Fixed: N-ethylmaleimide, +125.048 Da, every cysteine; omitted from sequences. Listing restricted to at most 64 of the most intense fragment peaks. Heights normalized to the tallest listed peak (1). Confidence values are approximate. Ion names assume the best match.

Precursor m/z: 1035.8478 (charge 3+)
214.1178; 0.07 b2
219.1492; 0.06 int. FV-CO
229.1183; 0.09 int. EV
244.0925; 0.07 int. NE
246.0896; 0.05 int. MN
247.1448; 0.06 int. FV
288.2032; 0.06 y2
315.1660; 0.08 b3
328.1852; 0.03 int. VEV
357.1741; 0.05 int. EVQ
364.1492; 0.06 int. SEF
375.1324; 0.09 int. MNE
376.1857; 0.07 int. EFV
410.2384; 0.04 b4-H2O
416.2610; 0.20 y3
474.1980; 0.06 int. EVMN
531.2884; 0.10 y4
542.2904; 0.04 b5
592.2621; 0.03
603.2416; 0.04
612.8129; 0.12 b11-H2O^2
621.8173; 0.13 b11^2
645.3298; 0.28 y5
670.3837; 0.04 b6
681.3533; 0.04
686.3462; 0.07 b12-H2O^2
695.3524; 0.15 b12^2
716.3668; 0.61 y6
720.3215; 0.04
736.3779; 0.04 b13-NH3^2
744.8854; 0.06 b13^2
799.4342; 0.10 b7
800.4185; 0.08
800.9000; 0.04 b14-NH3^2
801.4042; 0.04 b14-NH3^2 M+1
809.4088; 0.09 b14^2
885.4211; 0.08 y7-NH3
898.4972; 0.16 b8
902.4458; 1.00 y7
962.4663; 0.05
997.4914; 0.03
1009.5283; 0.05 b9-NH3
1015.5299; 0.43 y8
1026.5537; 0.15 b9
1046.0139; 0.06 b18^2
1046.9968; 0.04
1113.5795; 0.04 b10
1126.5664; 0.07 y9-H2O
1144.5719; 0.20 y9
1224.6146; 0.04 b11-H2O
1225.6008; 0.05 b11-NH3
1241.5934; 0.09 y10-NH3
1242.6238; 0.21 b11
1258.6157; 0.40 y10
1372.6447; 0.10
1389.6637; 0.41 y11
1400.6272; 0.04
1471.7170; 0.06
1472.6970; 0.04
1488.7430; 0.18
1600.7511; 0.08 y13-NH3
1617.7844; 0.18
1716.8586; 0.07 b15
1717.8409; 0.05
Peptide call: VNTLNKEVQSEFVEVMNEIWANDQIR [0.99]
Mods: none
Precursor error: -0.7 ppm
Matched intensity: 87%
Bonds covered: 22 of 25
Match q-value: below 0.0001
Observed mass: 3104.522 Da

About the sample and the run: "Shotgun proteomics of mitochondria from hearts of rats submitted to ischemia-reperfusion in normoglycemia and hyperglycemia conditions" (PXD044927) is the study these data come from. This one is from Rattus norvegicus. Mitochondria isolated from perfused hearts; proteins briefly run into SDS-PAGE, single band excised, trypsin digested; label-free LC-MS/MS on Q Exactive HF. Recorded for this sample: material: cardiac mitochondria; treatment: ex vivo ischemia-reperfusion; medium: hyperglycemic Krebs-Henseleit buffer. Proteins were subjected to digestion with trypsin. Measurements were performed with Q Exactive HF as the instrument.